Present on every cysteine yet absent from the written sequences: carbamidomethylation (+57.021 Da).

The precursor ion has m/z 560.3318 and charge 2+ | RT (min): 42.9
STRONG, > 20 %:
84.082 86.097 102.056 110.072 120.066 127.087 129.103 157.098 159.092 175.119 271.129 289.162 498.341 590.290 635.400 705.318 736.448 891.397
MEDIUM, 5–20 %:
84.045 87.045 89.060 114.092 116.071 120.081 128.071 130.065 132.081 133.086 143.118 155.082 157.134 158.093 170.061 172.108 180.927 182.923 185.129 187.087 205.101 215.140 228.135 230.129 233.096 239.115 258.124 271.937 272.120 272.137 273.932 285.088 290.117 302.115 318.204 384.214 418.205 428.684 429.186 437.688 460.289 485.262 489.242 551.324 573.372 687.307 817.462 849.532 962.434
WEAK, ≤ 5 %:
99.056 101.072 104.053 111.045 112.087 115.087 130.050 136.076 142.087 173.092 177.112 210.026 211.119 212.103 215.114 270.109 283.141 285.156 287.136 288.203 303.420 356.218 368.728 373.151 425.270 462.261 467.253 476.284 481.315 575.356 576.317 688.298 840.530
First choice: (fo)-IELTHPLIR (60%); (fo)-IELTHPLLR (30%)
I/L variants: identical fragment masses.
Neutral mass: 1118.649 Da
Annotation under the best match: imm E-H2O at 84.045, imm L/I at 86.097, imm E at 102.056, imm H at 110.072, imm R-NH3 at 112.087, a1 at 114.092, b1 at 142.087, y1-NH3 at 158.093, y1 at 175.119, b2 at 271.129, y2 at 288.203, y5^2 at 318.204, a3 at 356.218, y6^2 at 368.728, b3 at 384.214, y7^2 at 425.270, b4-H2O at 467.253, y4-NH3 at 481.315, b4 at 485.262, y4 at 498.341, parent-H2O^2 at 551.324, y5 at 635.400, y6 at 736.448, y7 at 849.532

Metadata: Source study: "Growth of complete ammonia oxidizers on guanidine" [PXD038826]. Sample: Candidatus Nitrospira inopinata. Proteins were proteolysed with trypsin. MS instrument: Q Exactive HF | fragmentation: HCD.